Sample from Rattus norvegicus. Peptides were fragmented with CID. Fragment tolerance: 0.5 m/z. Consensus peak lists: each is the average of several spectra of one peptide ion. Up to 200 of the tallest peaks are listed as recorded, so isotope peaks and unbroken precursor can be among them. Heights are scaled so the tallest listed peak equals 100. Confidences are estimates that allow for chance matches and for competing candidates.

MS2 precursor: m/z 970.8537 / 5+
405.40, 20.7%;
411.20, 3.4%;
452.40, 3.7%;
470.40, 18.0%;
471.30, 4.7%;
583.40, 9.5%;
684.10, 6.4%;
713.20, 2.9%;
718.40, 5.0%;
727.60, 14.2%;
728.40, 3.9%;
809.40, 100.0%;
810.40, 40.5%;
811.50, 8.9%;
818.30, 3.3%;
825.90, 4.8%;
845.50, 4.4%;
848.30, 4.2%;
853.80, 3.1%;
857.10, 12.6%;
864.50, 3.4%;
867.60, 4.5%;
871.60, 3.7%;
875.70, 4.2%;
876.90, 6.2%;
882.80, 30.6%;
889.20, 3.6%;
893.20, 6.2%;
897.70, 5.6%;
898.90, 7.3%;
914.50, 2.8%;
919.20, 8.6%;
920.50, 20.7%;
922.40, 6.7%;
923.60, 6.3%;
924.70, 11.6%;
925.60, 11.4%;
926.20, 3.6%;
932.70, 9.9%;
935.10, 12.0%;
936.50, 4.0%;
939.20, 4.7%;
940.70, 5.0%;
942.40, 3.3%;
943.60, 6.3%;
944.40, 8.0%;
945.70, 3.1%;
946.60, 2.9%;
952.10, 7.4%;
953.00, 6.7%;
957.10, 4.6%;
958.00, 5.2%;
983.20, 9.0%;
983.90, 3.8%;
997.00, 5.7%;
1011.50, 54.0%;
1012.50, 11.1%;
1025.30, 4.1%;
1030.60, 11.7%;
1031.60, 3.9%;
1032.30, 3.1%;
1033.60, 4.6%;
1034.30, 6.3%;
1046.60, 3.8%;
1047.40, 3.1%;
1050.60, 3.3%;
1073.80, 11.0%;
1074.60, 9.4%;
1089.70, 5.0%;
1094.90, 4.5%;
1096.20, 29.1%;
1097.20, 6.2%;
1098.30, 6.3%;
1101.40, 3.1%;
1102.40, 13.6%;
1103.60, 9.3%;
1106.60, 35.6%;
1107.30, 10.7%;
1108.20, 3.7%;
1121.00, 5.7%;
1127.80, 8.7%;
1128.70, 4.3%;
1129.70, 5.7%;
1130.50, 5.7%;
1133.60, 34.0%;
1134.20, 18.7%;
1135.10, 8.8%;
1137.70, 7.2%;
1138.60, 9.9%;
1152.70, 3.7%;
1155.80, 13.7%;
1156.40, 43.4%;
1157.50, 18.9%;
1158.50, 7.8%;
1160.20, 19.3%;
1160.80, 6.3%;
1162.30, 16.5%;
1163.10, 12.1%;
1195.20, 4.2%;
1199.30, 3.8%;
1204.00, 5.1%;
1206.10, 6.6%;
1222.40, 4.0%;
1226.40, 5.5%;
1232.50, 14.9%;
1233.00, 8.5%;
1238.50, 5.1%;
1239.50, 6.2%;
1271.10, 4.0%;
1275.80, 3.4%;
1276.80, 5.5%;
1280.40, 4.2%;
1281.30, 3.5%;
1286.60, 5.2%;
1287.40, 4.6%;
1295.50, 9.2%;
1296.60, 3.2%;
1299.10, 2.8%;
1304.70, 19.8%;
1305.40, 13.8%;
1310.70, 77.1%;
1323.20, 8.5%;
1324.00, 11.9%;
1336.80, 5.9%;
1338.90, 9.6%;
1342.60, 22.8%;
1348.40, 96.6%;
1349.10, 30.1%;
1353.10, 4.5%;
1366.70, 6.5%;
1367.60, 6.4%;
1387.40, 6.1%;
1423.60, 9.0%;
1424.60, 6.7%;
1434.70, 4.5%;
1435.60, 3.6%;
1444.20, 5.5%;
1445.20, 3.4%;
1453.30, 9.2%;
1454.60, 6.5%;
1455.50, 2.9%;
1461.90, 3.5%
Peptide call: DVTIFDEHAQPLSPAELNNNPC[Carbamidomethyl]LQSNGGC[Carbamidomethyl]SHFC[Carbamidomethyl]FALPELPTPR
Assignment confidence: firm, 98%
Other contenders: none in contention
Calculated monoisotopic mass: 4849.2323 Da; Bond coverage: 11 of 42; Protein: Low-density lipoprotein receptor-related protein 2 (Lrp2, P98158); Residues whose order the peaks leave open: D1-Q10, P11-L12, P14-L17, P21-S25, G27-A35, P37-E38, L39-R43
Marked peaks: 583.40 (y5+); 809.40 (y7+ +PE); 405.40 (y7++); 922.40 (y8+ +L); 1030.60 (y18++); 1323.20 (y23++); 882.80 (y23+++); 920.50 (y24+++ +N); 1133.60 (y30+++); 1162.30 (y31+++ +S); 1156.40 (b10+); 1366.70 (b12+ +PL); 727.60 (b13++ +S); 932.70 (b17++); 1453.30 (b26++); 1310.70 (b35+++); 1423.60 (b38+++ +LPE); 1232.50 (y33+++ or b22++); 810.40 (y7+ isotope); 1157.50 (b10+ isotope); 1367.60 (b12+ isotope)